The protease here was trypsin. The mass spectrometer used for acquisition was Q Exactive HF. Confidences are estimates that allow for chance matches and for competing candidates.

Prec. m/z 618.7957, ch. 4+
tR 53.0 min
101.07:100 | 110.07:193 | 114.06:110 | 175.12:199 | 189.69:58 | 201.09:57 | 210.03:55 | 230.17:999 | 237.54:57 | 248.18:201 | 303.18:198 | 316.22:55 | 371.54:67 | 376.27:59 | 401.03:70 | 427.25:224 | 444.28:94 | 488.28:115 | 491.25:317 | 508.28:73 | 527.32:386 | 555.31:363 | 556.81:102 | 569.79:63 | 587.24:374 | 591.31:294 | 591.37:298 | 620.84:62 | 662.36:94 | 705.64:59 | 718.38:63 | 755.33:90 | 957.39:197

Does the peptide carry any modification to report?
Yes. Modification list: acetylation on the N-terminus, oxidation on M11 and a TMT 6/10/11-plex tag on K15.

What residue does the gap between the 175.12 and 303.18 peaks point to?
A residue mass of 128.06, that of glutamine (Q), matches the observed gap of 128.06.

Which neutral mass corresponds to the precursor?
2471.154 Da, i.e. (m/z − 1.00728) × 4.

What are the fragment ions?
175.12,y1
303.18,y2
488.28,y5^2
556.81,y6^2
371.54,y6^3
620.84,y7^2
114.06,b1
587.24,b5
755.33,b7
957.39,b9
201.09,a2
101.07,immonium Q
110.07,immonium H
230.17,whole tag

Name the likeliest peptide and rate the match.
[Acetyl]-ADSRDPASDQM[Oxidation]QHWK[TMT6plex]EQR
Assignment confidence: 99%
Other candidates: -

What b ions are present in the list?
b1, b5, b7 and b9.

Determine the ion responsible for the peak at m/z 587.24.
The peak at m/z 587.24 comes from b5, that is, the first 5 residues (ADSRD), charge 1+.

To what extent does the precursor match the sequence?
Computed m/z 618.7935, giving +3.5 ppm error.

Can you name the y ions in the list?
y1, y2, y5, y6 and y7.